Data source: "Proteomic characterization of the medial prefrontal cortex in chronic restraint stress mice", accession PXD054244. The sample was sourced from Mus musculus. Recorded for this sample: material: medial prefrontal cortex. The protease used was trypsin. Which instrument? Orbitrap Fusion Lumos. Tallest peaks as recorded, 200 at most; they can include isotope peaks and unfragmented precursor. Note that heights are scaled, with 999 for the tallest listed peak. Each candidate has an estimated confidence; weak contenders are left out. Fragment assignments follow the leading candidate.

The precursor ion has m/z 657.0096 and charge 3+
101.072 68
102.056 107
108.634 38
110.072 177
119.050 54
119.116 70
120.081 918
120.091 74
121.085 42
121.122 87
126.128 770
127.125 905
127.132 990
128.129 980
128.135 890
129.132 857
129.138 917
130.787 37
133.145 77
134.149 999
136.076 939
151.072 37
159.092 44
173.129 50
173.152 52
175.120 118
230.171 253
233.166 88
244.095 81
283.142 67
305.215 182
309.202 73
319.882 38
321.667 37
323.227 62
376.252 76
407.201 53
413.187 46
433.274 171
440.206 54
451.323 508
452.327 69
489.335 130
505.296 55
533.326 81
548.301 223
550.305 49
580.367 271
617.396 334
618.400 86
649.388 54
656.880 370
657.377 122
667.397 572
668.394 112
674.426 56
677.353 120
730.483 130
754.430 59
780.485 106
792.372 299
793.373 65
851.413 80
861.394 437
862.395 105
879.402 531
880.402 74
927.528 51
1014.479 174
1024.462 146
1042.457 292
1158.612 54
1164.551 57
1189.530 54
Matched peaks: immonium Q 101.072; immonium E 102.056; immonium F 120.081; immonium F isotope 121.085; reporter ion 126.128; reporter ion 127.125; reporter ion 127.132; reporter ion 128.129; reporter ion 128.135; reporter ion 129.132; reporter ion 129.138; reporter ion 133.145; reporter ion 134.149; immonium Y 136.076; tag ion 305.215; b1 433.274; y1 451.323; y1 isotope 452.327; b2 548.301; y2 580.367; y3-H2O 649.388; y3 667.397; y3 isotope 668.394; b3 677.353; y4 780.485; b4 792.372; b4 isotope 793.373; a5 851.413; b5-H2O 861.394; b5-H2O isotope 862.395; b5 879.402; b5 isotope 880.402; a6 1014.479; b6-H2O 1024.462; b6 1042.457; b7 1189.530
Candidate: [TMTpro]-QDEDSYFLSEK[TMTpro]
Chance of being right: 99%
Molecular formula: C75[13C]14H135N15[15N]4O30
Precursor mass error: +4.9 ppm
Matched intensity: 81%
Species: Mus musculus
Order not fixed by the main ion series: none